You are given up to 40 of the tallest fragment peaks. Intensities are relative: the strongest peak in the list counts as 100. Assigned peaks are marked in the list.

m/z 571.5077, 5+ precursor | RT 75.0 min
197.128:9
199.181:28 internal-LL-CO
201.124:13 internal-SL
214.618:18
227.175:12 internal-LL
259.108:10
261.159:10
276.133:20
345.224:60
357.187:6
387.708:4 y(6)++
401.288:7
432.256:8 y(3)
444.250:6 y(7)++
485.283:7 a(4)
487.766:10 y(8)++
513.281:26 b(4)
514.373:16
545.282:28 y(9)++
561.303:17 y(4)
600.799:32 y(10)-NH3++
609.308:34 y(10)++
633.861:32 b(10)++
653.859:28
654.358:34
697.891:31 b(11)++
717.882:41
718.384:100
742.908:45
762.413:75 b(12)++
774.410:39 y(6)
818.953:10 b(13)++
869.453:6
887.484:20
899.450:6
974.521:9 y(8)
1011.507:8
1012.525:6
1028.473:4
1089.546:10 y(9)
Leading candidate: QRVELLERELQELQDSLNVEREK
Estimated confidence: very high
Modified residues: none
Mass error: +1.0 ppm
Intensity explained: 49%
Backbone bonds with an ion: 11 of 22
Protein: Nucleoprotein TPR (Tpr, F6ZDS4)

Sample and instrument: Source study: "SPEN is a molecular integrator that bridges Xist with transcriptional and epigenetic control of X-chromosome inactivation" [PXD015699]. The sample was obtained from Mus musculus. Sample details: material: nuclear extract; extract: GFP-trap immunoprecipitate. The enzyme used for digestion was trypsin. MS/MS on Q Exactive HF-X, fragmentation by HCD.